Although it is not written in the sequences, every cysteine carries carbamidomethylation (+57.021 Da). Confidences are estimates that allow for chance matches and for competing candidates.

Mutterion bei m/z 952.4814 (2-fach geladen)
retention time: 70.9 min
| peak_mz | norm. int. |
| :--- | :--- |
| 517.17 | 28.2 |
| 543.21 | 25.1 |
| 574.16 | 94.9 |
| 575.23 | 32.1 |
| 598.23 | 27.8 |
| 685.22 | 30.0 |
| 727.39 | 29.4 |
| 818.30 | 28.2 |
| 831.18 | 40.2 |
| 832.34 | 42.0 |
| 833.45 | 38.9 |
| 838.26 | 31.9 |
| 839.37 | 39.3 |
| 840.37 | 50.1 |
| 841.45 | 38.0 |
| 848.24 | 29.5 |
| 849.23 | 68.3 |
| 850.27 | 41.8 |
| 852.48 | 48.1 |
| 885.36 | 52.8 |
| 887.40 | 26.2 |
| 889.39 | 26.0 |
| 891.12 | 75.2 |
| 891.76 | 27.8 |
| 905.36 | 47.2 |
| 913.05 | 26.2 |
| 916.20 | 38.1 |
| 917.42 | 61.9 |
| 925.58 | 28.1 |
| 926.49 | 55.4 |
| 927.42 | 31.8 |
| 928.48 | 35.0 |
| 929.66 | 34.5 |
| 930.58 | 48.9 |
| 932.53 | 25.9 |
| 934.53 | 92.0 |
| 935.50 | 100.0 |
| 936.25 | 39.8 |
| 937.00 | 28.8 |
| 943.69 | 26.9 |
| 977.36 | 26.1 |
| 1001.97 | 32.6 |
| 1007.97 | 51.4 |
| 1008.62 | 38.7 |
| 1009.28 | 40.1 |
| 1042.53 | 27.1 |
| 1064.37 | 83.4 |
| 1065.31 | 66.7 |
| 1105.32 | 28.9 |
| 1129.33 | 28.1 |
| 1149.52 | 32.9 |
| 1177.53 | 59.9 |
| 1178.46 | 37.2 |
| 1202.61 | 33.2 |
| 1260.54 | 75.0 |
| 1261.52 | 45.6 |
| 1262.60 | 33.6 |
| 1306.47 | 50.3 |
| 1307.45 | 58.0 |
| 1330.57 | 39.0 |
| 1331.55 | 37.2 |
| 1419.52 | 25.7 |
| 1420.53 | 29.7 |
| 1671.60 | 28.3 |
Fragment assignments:
517.17,y5
574.16,y6
849.23,y8
977.36,y9
1064.37,y10
1177.53,y11
1306.47,y12
1419.52,y13
598.23,b6
727.39,b7
840.37,b8
1202.61,b11
1330.57,b12
943.69,parent-H2O++
575.23,y6 isotope
850.27,y8 isotope
1065.31,y10 isotope
1178.46,y11 isotope
1331.55,b12 isotope
Suggested sequence: WGGALIELSQFQGPADSK
Match confidence: 0.99
Modifications: none
Theoretical neutral mass: 1902.9476 Da
Mass error: +0.4 ppm
Intensity explained: 32%
Precursor neutral mass: 1902.948 Da
Order taken from the database: W1-L5, P14-K18

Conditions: Digest: trypsin. The experiment used CID for fragmentation. Fragment masses are of low resolution, good to about 0.5 m/z.